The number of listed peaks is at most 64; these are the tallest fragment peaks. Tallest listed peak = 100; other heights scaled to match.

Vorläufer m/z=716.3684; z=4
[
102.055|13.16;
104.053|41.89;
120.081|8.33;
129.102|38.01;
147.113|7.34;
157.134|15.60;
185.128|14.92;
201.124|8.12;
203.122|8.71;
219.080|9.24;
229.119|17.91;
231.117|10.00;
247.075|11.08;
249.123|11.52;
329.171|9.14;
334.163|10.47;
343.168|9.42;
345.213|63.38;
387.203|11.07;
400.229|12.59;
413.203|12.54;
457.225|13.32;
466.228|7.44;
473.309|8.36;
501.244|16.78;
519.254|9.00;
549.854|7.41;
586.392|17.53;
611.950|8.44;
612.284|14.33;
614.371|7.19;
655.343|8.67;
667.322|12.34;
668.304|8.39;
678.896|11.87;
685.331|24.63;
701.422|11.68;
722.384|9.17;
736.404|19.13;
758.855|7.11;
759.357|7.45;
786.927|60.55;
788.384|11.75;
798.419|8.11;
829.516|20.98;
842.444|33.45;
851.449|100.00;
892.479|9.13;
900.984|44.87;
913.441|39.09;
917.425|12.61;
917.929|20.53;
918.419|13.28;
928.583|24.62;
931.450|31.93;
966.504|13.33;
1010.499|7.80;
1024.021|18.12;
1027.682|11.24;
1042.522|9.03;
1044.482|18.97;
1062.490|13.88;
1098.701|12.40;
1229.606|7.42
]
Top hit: EFKNPSLDMVETDEEAVVKDLKPTK
Est. probability: 0.99
Formula: C125H204N30O44S | Theoretical neutral mass: 2861.4368 Da | Mass error: +2.7 ppm | Share of listed intensity explained: 80% | Cleavages seen: 18 of 24 | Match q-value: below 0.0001 | Protein: Uncharacterized protein (Amuc_1099, B2UR40) | Residues: 230-254 | Residues whose order the peaks leave open: E1-K3, P5-L7, A16-V17, P23-T24
Fragment matches:
[
102.055|13.16 a(1);
104.053|41.89 immonium M;
120.081|8.33 immonium F;
129.102|38.01 y(1)-H2O;
147.113|7.34 y(1);
157.134|15.60 unassigned;
185.128|14.92 unassigned;
201.124|8.12 int. SL;
203.122|8.71 int. MV-CO;
219.080|9.24 int. DM-CO;
229.119|17.91 int. LD;
231.117|10.00 int. MV;
247.075|11.08 int. DM;
249.123|11.52 a(2);
329.171|9.14 unassigned;
334.163|10.47 unassigned;
343.168|9.42 b(6)-H2O^2+;
345.213|63.38 y(3);
387.203|11.07 b(3)-H2O;
400.229|12.59 unassigned;
413.203|12.54 int. PSLD;
457.225|13.32 b(8)-H2O^2+;
466.228|7.44 b(8)^2+;
473.309|8.36 y(4);
501.244|16.78 b(4)-H2O;
519.254|9.00 b(4);
549.854|7.41 y(10)^2+;
586.392|17.53 y(5);
611.950|8.44 unassigned;
612.284|14.33 unassigned;
614.371|7.19 y(11)^2+;
655.343|8.67 unassigned;
667.322|12.34 unassigned;
668.304|8.39 unassigned;
678.896|11.87 y(12)^2+;
685.331|24.63 b(6)-H2O;
701.422|11.68 y(6);
722.384|9.17 unassigned;
736.404|19.13 y(13)^2+;
758.855|7.11 unassigned;
759.357|7.45 unassigned;
786.927|60.55 y(14)^2+;
788.384|11.75 unassigned;
798.419|8.11 b(7)-H2O;
829.516|20.98 y(7);
842.444|33.45 y(15)-H2O^2+;
851.449|100.00 y(15)^2+;
892.479|9.13 y(16)-NH3^2+;
900.984|44.87 y(16)^2+;
913.441|39.09 b(8)-H2O;
917.425|12.61 unassigned;
917.929|20.53 unassigned;
918.419|13.28 unassigned;
928.583|24.62 y(8);
931.450|31.93 b(8);
966.504|13.33 y(17)^2+;
1010.499|7.80 unassigned;
1024.021|18.12 y(18)^2+;
1027.682|11.24 unassigned;
1042.522|9.03 unassigned;
1044.482|18.97 b(9)-H2O;
1062.490|13.88 b(9);
1098.701|12.40 y(10);
1229.606|7.42 y(22)^2+
]

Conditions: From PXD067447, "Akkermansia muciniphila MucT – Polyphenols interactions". Sample from Akkermansia muciniphila ATCC BAA-835. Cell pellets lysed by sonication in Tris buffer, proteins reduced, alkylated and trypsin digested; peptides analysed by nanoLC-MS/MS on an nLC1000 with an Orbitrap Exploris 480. Sample conditions: strain: MucT (ATCC BAA-835); material: cells; medium: basal medium; treatment: vehicle control; time: 12 h. The protein sample was treated with trypsin for digestion. Precursors were fragmented using HCD; instrument: Orbitrap Exploris 480.